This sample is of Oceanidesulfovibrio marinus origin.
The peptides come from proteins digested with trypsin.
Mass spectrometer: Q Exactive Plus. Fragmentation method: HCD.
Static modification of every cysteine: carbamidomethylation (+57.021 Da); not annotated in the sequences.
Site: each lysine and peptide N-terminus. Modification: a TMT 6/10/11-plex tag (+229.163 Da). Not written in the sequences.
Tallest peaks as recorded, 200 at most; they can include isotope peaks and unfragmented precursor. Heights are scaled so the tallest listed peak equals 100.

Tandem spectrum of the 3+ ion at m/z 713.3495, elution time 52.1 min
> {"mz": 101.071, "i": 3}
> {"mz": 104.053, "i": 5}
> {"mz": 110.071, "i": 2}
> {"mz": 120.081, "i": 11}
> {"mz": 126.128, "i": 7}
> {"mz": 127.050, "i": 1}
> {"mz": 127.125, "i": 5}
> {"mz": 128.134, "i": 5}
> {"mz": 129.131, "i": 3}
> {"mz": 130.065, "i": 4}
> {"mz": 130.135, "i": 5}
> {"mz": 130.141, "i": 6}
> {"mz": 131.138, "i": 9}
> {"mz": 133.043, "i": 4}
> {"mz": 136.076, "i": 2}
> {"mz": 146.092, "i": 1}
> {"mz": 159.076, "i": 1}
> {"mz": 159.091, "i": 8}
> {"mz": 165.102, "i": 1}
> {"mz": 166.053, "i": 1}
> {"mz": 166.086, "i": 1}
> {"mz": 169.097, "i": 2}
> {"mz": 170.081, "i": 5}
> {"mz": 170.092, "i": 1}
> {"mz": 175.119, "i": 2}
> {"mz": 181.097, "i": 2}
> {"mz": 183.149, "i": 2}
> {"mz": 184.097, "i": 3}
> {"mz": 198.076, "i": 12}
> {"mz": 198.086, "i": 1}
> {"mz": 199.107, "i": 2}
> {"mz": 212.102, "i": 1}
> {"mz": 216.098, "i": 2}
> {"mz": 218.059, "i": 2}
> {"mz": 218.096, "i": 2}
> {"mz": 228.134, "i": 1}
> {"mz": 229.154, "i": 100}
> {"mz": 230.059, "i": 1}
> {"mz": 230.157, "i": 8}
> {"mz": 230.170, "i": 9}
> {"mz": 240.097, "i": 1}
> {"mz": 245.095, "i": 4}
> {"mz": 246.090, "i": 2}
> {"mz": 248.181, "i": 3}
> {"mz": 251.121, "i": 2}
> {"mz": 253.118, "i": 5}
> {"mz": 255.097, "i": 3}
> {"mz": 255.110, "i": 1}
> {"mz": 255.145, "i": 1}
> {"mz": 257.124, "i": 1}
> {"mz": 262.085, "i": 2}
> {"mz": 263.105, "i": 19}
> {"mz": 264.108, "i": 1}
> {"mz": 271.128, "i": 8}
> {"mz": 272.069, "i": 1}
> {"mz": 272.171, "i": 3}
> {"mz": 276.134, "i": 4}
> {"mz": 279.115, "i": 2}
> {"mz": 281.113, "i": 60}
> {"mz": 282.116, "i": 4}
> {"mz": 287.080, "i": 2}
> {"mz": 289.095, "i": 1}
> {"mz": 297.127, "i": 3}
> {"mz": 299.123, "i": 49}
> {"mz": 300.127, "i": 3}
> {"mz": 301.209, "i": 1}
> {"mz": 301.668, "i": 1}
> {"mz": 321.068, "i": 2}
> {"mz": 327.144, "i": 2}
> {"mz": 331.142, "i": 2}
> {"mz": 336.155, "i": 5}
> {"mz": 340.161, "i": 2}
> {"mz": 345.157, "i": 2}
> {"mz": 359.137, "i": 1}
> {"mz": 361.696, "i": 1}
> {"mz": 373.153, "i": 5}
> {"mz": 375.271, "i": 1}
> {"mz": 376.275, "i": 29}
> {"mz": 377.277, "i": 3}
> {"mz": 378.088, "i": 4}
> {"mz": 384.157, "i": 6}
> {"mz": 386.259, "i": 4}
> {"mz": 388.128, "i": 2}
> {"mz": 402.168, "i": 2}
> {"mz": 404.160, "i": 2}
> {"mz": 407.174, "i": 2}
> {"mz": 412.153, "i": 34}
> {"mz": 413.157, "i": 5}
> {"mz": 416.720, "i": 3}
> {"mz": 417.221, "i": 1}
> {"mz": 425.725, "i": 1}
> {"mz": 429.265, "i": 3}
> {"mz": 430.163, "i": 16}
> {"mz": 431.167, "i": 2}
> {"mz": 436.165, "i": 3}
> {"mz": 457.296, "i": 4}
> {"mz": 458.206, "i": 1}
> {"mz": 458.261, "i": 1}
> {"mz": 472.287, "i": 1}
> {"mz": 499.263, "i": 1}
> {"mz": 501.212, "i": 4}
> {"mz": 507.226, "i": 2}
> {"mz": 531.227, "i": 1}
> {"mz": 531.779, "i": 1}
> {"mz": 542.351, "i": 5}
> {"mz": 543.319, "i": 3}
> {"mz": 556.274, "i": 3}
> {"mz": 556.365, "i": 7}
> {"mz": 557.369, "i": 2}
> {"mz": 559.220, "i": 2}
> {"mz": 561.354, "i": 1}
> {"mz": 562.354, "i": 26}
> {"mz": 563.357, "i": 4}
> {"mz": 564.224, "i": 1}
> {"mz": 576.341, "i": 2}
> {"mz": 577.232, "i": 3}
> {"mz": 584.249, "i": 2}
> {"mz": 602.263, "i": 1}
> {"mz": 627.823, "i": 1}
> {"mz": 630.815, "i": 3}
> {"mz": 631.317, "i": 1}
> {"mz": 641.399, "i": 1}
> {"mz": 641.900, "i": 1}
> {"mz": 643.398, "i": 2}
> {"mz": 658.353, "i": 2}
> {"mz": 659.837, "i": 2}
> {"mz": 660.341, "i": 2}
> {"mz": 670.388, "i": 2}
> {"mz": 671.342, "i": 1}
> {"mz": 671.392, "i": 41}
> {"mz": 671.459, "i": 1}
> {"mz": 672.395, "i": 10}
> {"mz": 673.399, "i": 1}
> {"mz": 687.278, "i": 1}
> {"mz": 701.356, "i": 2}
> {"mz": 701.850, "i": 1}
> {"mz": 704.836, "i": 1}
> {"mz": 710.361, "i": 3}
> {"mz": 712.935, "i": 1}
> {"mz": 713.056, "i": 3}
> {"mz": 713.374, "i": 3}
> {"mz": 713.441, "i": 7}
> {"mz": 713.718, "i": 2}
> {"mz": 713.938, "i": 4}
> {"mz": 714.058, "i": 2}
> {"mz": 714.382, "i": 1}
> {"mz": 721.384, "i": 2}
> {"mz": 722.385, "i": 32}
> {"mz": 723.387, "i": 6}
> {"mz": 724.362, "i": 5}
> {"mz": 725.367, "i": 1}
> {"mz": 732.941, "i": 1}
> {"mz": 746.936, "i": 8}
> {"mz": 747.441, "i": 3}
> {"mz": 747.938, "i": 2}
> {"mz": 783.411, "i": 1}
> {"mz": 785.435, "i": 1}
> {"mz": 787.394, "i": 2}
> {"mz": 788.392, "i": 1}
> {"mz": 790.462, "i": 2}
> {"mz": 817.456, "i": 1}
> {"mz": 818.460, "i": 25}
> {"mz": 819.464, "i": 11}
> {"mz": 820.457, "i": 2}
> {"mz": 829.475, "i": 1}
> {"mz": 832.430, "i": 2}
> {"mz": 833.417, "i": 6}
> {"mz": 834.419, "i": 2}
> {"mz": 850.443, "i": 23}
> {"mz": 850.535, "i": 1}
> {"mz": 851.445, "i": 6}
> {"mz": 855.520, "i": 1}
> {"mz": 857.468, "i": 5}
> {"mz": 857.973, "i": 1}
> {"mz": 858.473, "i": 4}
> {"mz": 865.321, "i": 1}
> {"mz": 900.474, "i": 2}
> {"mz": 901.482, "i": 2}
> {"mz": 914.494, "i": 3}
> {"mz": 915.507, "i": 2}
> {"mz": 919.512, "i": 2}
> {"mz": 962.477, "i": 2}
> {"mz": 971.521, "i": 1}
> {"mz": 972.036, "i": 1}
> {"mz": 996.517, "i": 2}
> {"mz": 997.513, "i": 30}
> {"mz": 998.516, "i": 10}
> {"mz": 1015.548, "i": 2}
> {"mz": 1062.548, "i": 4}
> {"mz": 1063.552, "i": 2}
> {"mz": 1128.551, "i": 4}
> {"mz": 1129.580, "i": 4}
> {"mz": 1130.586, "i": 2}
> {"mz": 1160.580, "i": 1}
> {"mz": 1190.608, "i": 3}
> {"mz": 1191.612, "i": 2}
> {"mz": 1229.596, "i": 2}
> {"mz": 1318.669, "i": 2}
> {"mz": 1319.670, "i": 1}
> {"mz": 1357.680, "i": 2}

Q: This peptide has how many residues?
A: The peptide is 17 residues long.

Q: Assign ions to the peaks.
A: 229.154 = y2, 386.259 = b2, 457.296 = b3, 556.365 = b4, 671.392 = b5, 818.460 = b6, 1062.548 = b8, 1190.608 = b9, 1318.669 = b10, 643.398 = a5, 790.462 = a6, 331.142 = int(CGL), 373.153 = int(PM[+15.9949]Q), 378.088 = int(CCG), 404.160 = int(M[+15.9949]QQ), 501.212 = int(PM[+15.9949]QQ), 602.263 = int(PM[+15.9949]QQT), 101.071 = imm Q, 104.053 = imm M, 120.081 = imm F, 133.043 = imm C(cam), 230.170 = intact tag, 126.128 = reporter, 127.125 = reporter, 128.134 = reporter, 129.131 = reporter, 130.135 = reporter, 130.141 = reporter, 131.138 = reporter, 230.157 = y2 13C, 557.369 = b4 13C, 672.395 = b5 13C, 673.399 = b5 13C2, 819.464 = b6 13C, 1063.552 = b8 13C, 1191.612 = b9 13C, 1319.670 = b10 13C

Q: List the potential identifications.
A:
1) GVAVDFPM[+15.9949]QQTCCGLPL: 0.98